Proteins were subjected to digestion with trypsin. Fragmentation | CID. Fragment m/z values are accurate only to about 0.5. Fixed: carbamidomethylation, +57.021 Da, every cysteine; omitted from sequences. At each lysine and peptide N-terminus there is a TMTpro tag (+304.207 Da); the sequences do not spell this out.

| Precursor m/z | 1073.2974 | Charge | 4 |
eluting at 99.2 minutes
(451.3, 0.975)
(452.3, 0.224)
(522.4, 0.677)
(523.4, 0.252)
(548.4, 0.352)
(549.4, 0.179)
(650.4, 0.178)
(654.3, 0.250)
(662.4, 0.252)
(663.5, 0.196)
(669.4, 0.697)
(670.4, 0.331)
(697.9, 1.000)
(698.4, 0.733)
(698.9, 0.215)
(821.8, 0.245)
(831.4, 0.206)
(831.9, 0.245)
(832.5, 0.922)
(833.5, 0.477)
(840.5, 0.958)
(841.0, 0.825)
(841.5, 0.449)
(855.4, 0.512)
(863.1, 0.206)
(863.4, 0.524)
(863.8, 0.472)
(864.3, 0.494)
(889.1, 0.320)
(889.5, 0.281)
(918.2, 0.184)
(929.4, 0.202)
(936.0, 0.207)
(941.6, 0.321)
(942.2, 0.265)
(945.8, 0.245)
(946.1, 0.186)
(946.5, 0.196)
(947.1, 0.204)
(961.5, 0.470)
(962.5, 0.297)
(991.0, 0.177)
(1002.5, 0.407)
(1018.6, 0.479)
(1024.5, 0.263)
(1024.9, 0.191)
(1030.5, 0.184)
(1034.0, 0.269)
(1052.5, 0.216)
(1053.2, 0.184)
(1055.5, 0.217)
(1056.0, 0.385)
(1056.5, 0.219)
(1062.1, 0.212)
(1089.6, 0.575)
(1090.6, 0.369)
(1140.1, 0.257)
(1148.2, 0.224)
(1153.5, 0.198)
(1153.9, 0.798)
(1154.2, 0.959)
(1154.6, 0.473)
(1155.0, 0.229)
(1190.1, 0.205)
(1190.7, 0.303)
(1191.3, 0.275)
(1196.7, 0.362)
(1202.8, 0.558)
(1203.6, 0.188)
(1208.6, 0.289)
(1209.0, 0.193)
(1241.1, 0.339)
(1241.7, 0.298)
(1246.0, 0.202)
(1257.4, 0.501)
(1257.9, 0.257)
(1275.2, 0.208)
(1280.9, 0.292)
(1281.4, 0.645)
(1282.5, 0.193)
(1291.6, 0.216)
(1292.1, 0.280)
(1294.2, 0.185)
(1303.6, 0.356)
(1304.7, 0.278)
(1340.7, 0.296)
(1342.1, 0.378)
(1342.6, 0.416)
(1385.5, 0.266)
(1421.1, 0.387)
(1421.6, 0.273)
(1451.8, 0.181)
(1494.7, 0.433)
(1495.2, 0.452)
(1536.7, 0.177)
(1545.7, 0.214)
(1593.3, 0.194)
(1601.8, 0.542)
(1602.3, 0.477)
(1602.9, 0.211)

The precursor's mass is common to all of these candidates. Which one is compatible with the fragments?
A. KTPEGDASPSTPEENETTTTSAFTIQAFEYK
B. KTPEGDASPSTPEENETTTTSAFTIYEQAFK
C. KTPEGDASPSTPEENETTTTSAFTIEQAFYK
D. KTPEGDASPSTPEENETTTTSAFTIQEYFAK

D, namely KTPEGDASPSTPEENETTTTSAFTIQEYFAK. Count the b and y ions that match: 21 for A, 21 for B, 21 for C and 24 for D.

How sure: 99%
Matched peaks: b8(2+) = 697.9 | y1 = 451.3 | b11(2+) = 840.5 | y4 = 832.5 | y3 = 669.4 | y2 = 522.4 | y6 = 1089.6 | y7 = 1202.8 | b25(2+) = 1601.8 | y12(2+) = 855.4 | y4 M+1 = 833.5 | y5 = 961.5 | b23(2+) = 1494.7 | b22(2+) = 1421.1 | b20(2+) = 1342.1 | y6 M+1 = 1090.6 | y8 = 1303.6 | b18(2+) = 1241.1 | y3 M+1 = 670.4 | b12(2+) = 889.1 | y5 M+1 = 962.5 | y8 M+1 = 1304.7 | b21(2+) = 1385.5 | y19(2+) = 1257.9 | b16(2+) = 1140.1 | y2 M+1 = 523.4 | b7(2+) = 654.3 | y1 M+1 = 452.3 | b17(2+) = 1190.1 | y7 M+1 = 1203.6